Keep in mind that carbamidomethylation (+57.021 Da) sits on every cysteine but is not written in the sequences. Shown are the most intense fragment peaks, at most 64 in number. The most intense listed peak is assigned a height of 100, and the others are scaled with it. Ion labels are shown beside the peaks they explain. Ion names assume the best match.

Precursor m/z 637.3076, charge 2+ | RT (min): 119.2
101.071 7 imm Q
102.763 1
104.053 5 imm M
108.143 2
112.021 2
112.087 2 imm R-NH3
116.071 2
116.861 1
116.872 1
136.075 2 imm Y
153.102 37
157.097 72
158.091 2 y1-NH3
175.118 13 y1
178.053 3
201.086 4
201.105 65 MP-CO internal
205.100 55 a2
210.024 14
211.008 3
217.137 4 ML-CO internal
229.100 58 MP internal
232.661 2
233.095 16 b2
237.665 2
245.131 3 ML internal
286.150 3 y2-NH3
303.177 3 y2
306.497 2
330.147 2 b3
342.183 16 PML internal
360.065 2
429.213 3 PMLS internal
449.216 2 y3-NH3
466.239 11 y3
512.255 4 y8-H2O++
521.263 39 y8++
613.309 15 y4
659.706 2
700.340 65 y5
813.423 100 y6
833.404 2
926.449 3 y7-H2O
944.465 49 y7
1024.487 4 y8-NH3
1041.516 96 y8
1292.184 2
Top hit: TMPMLSFYQR (99%)
Chemical formula: C57H88N14O15S2
Calculated mass: 1272.5995 Da
Precursor mass error: +0.9 ppm
Share of listed intensity explained: 81%
Bonds covered: 8 of 9
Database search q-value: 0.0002
Residues the ladder does not order: T1-M2

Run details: The study's record names Leishmania tarentolae and Trypanosoma cruzi cruzi. For digestion, trypsin was used. Recorded on Q Exactive.